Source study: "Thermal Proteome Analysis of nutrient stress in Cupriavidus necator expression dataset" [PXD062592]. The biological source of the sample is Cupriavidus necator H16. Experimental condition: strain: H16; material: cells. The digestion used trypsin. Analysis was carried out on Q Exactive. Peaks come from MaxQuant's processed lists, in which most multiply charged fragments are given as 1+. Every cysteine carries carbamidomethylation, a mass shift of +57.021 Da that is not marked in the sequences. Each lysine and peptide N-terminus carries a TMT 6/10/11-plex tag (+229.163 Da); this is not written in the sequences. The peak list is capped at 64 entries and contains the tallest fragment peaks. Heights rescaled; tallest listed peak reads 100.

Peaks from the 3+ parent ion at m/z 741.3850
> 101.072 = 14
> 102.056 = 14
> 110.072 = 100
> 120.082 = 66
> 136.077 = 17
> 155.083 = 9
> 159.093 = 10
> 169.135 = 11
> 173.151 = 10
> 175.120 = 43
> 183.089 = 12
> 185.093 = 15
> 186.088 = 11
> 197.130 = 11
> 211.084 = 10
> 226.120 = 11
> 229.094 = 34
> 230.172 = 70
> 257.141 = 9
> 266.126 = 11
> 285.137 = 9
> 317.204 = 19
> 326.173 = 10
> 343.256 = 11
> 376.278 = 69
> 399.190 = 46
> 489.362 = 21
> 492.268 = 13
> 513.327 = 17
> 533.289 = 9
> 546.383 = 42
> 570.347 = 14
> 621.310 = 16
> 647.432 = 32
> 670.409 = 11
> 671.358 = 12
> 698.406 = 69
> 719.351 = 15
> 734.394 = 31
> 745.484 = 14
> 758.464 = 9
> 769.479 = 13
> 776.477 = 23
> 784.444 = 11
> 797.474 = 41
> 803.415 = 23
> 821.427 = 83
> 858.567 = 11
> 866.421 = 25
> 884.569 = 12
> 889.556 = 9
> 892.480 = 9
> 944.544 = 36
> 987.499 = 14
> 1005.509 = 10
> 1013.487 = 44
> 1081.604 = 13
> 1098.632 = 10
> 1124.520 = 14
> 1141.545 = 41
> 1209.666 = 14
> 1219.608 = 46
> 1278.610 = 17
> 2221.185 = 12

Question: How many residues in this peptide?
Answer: It contains 17 residues.

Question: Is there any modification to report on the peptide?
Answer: The answer is no.

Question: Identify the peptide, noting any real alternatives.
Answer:
  SPVGQVFHQFFGENMLR - 0.99

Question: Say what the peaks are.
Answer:
y1 175.120
y4 533.289
y6 719.351
y7 866.421
y8 1013.487
y9 1141.545
y10 1278.610
b1 317.204
b3 513.327
b4 570.347
b5 698.406
b6 797.474
b7 944.544
b8 1081.604
b9 1209.666
y9-NH3 1124.520
a5 670.409
a6 769.479
Imm-Q 101.072
Imm-E 102.056
Imm-H 110.072
Imm-F 120.082
tag ion 230.172

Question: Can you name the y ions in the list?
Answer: y1, y4, y6, y7, y8, y9 and y10.